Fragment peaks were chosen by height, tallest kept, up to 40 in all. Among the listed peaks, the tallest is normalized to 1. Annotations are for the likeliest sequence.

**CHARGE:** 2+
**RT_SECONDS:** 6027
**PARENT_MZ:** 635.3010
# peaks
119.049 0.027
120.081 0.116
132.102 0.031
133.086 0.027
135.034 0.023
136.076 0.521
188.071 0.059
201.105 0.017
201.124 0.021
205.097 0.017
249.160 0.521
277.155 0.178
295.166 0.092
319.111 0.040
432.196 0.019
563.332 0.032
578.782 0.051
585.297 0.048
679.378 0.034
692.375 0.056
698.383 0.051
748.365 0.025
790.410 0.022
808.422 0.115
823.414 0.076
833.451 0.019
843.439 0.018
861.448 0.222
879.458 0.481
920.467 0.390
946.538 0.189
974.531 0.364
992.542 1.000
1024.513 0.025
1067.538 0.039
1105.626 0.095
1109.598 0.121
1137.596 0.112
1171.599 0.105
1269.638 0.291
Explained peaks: 563.332 is y_4 | 692.375 is y_5 +E | 823.414 is y_6 +M | 920.467 is y_7 +P | 1067.538 is y_8 +F | 120.081 is immonium F
Best hit: DSFPMELRQF, 90%
Molecular formula: C57H84N14O17S
Matched intensity: 12%
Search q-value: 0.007
Precursor neutral mass: 1268.587 Da
Another precursor seems to contribute: YLLAERDLYL [z=2] - 132.102 is y_1 | 277.155 is b_2 | 295.166 is y_2 | 679.378 is y_5 | 808.422 is y_6 | 861.448 is b_7 | 879.458 is y_7 | 974.531 is b_8 | 992.542 is y_8 | 1105.626 is y_9 | 1137.596 is b_9

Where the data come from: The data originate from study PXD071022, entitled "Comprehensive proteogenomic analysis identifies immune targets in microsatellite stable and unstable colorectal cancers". The biological material was derived from Homo sapiens. Conditions of this sample: material: primary tumor tissue (large intestine); clinical group: colorectal adenocarcinoma; extract: HLA class I peptides (W6/32 immunoprecipitation). The peptides were measured without protease digestion. Data acquired on Orbitrap Ascend.